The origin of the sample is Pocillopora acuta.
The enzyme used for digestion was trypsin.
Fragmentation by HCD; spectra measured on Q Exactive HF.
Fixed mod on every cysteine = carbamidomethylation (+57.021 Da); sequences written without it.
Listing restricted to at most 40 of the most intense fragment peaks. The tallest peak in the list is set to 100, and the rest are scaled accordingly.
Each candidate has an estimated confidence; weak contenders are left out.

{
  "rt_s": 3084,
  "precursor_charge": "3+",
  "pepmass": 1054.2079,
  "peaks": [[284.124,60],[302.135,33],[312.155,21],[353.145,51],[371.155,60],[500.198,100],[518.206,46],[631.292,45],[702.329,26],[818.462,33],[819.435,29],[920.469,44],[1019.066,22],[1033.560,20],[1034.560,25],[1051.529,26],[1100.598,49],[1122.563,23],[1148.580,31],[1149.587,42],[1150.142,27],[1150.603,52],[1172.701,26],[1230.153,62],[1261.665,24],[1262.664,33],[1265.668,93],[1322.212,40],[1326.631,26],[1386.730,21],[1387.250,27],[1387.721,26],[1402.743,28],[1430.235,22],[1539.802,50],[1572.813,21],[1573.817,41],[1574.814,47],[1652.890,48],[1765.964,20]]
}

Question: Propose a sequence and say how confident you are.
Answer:
#1 (ac)-ASTSELACVYSALILHDDGIAITAEKIEK [very strong]

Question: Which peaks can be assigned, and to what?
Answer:
y7: 818.462
y11: 1172.701
y13: 1402.743
y14: 1539.802
y15: 1652.890
y16: 1765.964
y19^2+: 1019.066
y20^2+: 1100.598
y21^2+: 1150.142
y22^2+: 1230.153
y23^2+: 1265.668
y24^2+: 1322.212
y25^2+: 1386.730
y26^2+: 1430.235
b3: 302.135
b5: 518.206
b6: 631.292
b7: 702.329
b3-H2O: 284.124
b4-H2O: 371.155
b5-H2O: 500.198

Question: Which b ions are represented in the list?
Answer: b3, b5, b6 and b7.